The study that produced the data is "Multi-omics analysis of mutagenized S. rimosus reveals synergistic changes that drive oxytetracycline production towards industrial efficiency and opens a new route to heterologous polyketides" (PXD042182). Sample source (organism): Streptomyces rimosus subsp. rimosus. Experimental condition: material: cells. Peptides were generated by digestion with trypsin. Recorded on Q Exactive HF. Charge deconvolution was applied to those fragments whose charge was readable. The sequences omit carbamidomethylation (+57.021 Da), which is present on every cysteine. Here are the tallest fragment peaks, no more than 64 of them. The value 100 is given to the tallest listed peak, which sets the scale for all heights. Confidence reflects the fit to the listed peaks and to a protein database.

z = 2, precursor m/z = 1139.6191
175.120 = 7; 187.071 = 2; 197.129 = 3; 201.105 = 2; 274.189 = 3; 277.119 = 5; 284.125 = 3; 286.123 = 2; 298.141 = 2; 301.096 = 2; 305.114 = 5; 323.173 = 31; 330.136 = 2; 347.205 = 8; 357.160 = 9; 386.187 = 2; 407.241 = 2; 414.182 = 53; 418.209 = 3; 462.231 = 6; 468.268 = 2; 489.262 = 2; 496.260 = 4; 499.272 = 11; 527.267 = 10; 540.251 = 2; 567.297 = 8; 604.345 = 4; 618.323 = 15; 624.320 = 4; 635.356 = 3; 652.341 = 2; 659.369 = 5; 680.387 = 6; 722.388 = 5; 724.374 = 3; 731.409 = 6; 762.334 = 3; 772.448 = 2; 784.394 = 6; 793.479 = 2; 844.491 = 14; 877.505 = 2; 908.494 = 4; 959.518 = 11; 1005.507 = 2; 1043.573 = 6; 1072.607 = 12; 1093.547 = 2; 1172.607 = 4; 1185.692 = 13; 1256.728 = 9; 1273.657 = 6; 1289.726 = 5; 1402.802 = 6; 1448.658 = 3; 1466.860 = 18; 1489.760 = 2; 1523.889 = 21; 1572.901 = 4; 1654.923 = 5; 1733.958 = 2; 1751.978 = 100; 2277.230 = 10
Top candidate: [Delta:H(2)C(2)]-LGCGLPMGPLALLDLIGVDTAR
Confidence in the match: 0.90
Alternatives: none
Modified residues: an acetaldehyde adduct on the N-terminus | Monoisotopic mass: 2277.2225 Da | Bond coverage: 17 of 21 | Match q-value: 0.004 | Taxon: Streptomyces rimosus | Stretches of unproven order: L1-G2, P9-L10, G17-V18, T20-A21
Peak labels:
175.120 = 7 = y1; 187.071 = 2 = unknown; 197.129 = 3 = b2; 201.105 = 2 = unknown; 274.189 = 3 = unknown; 277.119 = 5 = unknown; 284.125 = 3 = unknown; 286.123 = 2 = internal PMG; 298.141 = 2 = unknown; 301.096 = 2 = unknown; 305.114 = 5 = unknown; 323.173 = 31 = unknown; 330.136 = 2 = unknown; 347.205 = 8 = y3; 357.160 = 9 = b3; 386.187 = 2 = a4; 407.241 = 2 = unknown; 414.182 = 53 = b4; 418.209 = 3 = unknown; 462.231 = 6 = y4; 468.268 = 2 = unknown; 489.262 = 2 = unknown; 496.260 = 4 = internal PMGPL; 499.272 = 11 = a5; 527.267 = 10 = b5; 540.251 = 2 = unknown; 567.297 = 8 = internal PMGPLA; 604.345 = 4 = unknown; 618.323 = 15 = y6; 624.320 = 4 = b6; 635.356 = 3 = unknown; 652.341 = 2 = unknown; 659.369 = 5 = unknown; 680.387 = 6 = unknown; 722.388 = 5 = unknown; 724.374 = 3 = unknown; 731.409 = 6 = y7; 762.334 = 3 = unknown; 772.448 = 2 = unknown; 784.394 = 6 = unknown; 793.479 = 2 = unknown; 844.491 = 14 = y8; 877.505 = 2 = unknown; 908.494 = 4 = unknown; 959.518 = 11 = y9; 1005.507 = 2 = unknown; 1043.573 = 6 = unknown; 1072.607 = 12 = y10; 1093.547 = 2 = b11; 1172.607 = 4 = unknown; 1185.692 = 13 = y11; 1256.728 = 9 = y12; 1273.657 = 6 = unknown; 1289.726 = 5 = unknown; 1402.802 = 6 = unknown; 1448.658 = 3 = unknown; 1466.860 = 18 = y14; 1489.760 = 2 = unknown; 1523.889 = 21 = y15; 1572.901 = 4 = unknown; 1654.923 = 5 = y16; 1733.958 = 2 = y17-18; 1751.978 = 100 = y17; 2277.230 = 10 = unknown